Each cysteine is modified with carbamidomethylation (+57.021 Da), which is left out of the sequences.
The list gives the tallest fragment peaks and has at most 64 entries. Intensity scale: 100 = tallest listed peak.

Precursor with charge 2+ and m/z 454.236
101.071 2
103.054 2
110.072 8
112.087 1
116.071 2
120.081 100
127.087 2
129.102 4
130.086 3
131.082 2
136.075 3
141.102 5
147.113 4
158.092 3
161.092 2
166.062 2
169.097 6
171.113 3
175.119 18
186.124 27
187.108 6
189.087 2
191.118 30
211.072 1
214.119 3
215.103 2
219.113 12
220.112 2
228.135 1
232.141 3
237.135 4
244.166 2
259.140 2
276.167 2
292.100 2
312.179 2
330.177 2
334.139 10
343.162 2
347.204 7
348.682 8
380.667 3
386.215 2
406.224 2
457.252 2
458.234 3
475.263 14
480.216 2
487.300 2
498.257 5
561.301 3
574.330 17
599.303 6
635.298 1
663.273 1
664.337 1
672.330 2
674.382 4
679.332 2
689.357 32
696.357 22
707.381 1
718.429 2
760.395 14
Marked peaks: 175.119 [y1 +R], 276.167 [y2 +T], 347.204 [y3 +A], 475.263 [y4 +Q], 574.330 [y5 +V], 689.357 [y6 +D], 760.395 [y7 +A], 219.113 [b2 +FA], 334.139 [b3 +D], 158.092 [y1-17], 259.140 [y2-17], 330.177 [y3-17], 457.252 [y4-18], 458.234 [y4-17], 672.330 [y6-17], 191.118 [a2], 187.108 [int DV-28], 215.103 [int DV], 228.135 [int VQ], 343.162 [int DVQ], 101.071 [imm(Q)], 112.087 [imm(R-17)], 120.081 [imm(F)]
Top hit: FADVQATR
Estimated confidence: 99%
Lower-ranked matches: nothing close
Formula: C39H62N12O13
Bonds covered: 7 of 7
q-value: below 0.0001
Residues the ladder does not order: none

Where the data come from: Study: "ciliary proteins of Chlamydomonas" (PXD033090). In terms of species, the sample is from Chlamydomonas reinhardtii. Sample conditions: strain: 21gr (CC-1690, mt+); genotype: wild type; material: cilia. The digestion used trypsin. The instrument in this experiment was Q Exactive HF; ions were fragmented by HCD.